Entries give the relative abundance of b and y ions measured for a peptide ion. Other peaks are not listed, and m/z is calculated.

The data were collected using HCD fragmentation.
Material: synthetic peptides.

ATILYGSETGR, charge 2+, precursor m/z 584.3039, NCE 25
173.09/10.0 <b2>,
175.12/1.0 <y1>,
232.14/2.0 <y2>,
286.18/38.0 <b3>,
333.19/6.0 <y3>,
385.18/4.0 <y7^2>,
399.26/31.0 <b4>,
441.72/6.0 <y8^2>,
462.23/5.0 <y4>,
498.26/10.0 <y9^2>,
549.26/12.0 <y5>,
562.32/6.0 <b5>,
606.28/94.0 <y6>,
769.35/100.0 <y7>,
882.43/43.0 <y8>,
995.52/8.0 <y9>

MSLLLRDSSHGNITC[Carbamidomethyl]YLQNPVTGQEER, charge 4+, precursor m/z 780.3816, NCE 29
175.12/10.9 <y1>,
304.16/9.1 <y2>,
332.16/1.8 <b3>,
433.20/7.3 <y3>,
458.23/32.7 <y8^2>,
509.26/3.6 <b14^3>,
515.25/5.5 <y9^2>,
561.26/9.1 <y4>,
570.80/3.6 <b10^2>,
599.31/1.8 <b11^2>,
618.28/34.5 <y5>,
656.33/18.2 <b12^2>,
697.34/5.5 <b18^3>,
712.87/16.4 <b13^2>,
719.33/100.0 <y6>,
735.36/9.1 <b19^3>,
763.39/18.2 <b14^2>,
767.71/3.6 <b20^3>,
818.40/25.5 <y7>,
834.41/21.8 <b22^3>,
843.41/56.3 <b15^2>,
915.45/87.3 <y8>,
924.94/74.6 <b16^2>,
967.48/14.6 <y25^3>,
981.48/40.0 <b17^2>,
996.49/1.8 <y26^3>,
1003.52/5.5 <b9>,
1029.50/30.9 <y9>,
1045.51/27.3 <b18^2>,
1102.53/29.1 <b19^2>,
1140.58/12.7 <b10>,
1157.55/7.3 <y10>,
1200.59/1.8 <b21^2>,
1424.73/3.6 <b13>

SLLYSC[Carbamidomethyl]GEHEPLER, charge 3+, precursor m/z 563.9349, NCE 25
175.12/2.0 <y1>,
201.12/30.0 <b2>,
314.21/9.0 <b3>,
483.74/1.0 <y8^2>,
514.30/6.0 <y4>,
563.75/8.0 <y9^2>,
564.30/32.0 <b5>,
607.27/37.0 <y10^2>,
643.34/2.0 <y5>,
688.80/79.0 <y11^2>,
745.34/100.0 <y12^2>,
780.40/2.0 <y6>,
966.46/1.0 <y8>

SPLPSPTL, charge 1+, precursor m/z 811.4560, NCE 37
132.10/1.0 <y1>,
185.09/45.0 <b2>,
233.15/28.0 <y2>,
298.18/18.0 <b3>,
330.20/100.0 <y3>,
395.23/7.0 <b4>,
417.23/17.0 <y4>,
482.26/2.0 <b5>,
514.29/14.0 <y5>,
627.37/2.0 <y6>

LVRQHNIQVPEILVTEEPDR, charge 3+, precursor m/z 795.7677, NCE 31
175.12/9.0 <y1>,
213.16/1.0 <b2>,
317.69/2.0 <b5^2>,
374.71/38.0 <b6^2>,
387.20/10.0 <y3>,
431.26/37.0 <b7^2>,
495.29/100.0 <b8^2>,
516.24/9.0 <y4>,
544.82/42.0 <b9^2>,
593.35/2.0 <b10^2>,
634.38/8.0 <b5>,
645.28/8.0 <y5>,
649.34/12.0 <y11^2>,
657.87/14.0 <b11^2>,
714.41/12.0 <b12^2>,
746.33/37.0 <y6>,
770.95/3.0 <b13^2>,
845.40/31.0 <y7>,
861.51/11.0 <b7>,
958.48/27.0 <y8>,
989.56/14.0 <b8>,
1071.57/15.0 <y9>,
1088.63/29.0 <b9>,
1200.61/6.0 <y10>,
1297.66/59.0 <y11>,
1396.73/3.0 <y12>

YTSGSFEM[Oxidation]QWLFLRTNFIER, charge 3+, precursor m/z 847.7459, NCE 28
175.12/9.8 <y1>,
265.12/31.4 <b2>,
524.80/5.9 <y8^2>,
598.33/15.7 <y9^2>,
654.87/9.8 <y10^2>,
747.91/15.7 <y11^2>,
779.40/2.0 <y6>,
811.94/19.6 <y12^2>,
885.46/25.5 <y13^2>,
949.98/41.2 <y14^2>,
1023.52/33.3 <y15^2>,
1067.03/19.6 <y16^2>,
1095.54/35.3 <y17^2>,
1139.06/100.0 <y18^2>,
1189.58/19.6 <y19^2>

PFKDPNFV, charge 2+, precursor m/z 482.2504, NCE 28
118.09/31.7 <y1>,
245.13/30.2 <b2>,
265.15/74.6 <y2>,
350.18/52.4 <b6^2>,
373.22/20.6 <b3>,
379.20/7.9 <y3>,
423.71/66.7 <b7^2>,
476.25/49.2 <y4>,
488.25/61.9 <b4>,
591.28/9.5 <y5>,
699.35/74.6 <b6>,
719.37/61.9 <y6>,
846.41/23.8 <b7>,
866.44/100.0 <y7>

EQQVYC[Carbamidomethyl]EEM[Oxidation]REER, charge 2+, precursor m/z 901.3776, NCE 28
175.12/73.9 <y1>,
258.11/21.7 <b2>,
304.16/100.0 <y2>,
386.17/34.8 <b3>,
433.20/13.0 <y3>,
485.24/21.7 <b4>,
648.30/8.7 <b5>,
708.80/8.7 <y10^2>,
736.34/17.4 <y5>,
772.83/13.0 <y11^2>,
836.86/87.0 <y12^2>,
865.38/17.4 <y6>,
1498.59/34.8 <b11>,
1627.64/26.1 <b12>

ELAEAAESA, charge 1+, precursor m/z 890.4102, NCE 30
243.13/43.6 <b2>,
314.17/100.0 <b3>,
443.21/76.4 <b4>,
514.25/100.0 <b5>,
585.29/72.7 <b6>,
714.33/32.7 <b7>

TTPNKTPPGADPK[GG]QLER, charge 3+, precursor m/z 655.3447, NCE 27
203.10/27.0 <b2>,
304.16/3.0 <y2>,
417.25/3.0 <y3>,
442.75/96.0 <y6^2>,
500.26/13.0 <y7^2>,
535.78/1.0 <y8^2>,
542.29/2.0 <b5>,
545.30/8.0 <y4>,
612.82/3.0 <y10^2>,
643.34/9.0 <b6>,
661.35/44.0 <y11^2>,
710.36/1.0 <b13^2>,
711.87/7.0 <y12^2>,
775.92/5.0 <y13^2>,
787.44/4.0 <y5>,
832.94/6.0 <y14^2>,
881.47/100.0 <y15^2>,
884.49/36.0 <y6>,
931.99/1.0 <y16^2>,
965.51/3.0 <b10>,
999.52/6.0 <y7>,
1080.53/12.0 <b11>,
1127.58/4.0 <y9>,
1224.63/6.0 <y10>,
1321.69/18.0 <y11>,
1422.73/3.0 <y12>

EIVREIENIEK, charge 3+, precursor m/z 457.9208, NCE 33
147.11/100.0 <y1>,
243.13/25.0 <b2>,
276.16/97.5 <y2>,
389.24/40.0 <y3>,
498.30/7.5 <b4>,
503.28/70.0 <y4>,
515.78/65.0 <y8^2>,
565.31/95.0 <y9^2>,
621.86/12.5 <y10^2>,
627.35/30.0 <b5>,
632.33/100.0 <y5>,
740.43/5.0 <b6>,
745.41/7.5 <y6>,
874.45/7.5 <y7>,
983.52/25.0 <b8>,
1096.60/2.5 <b9>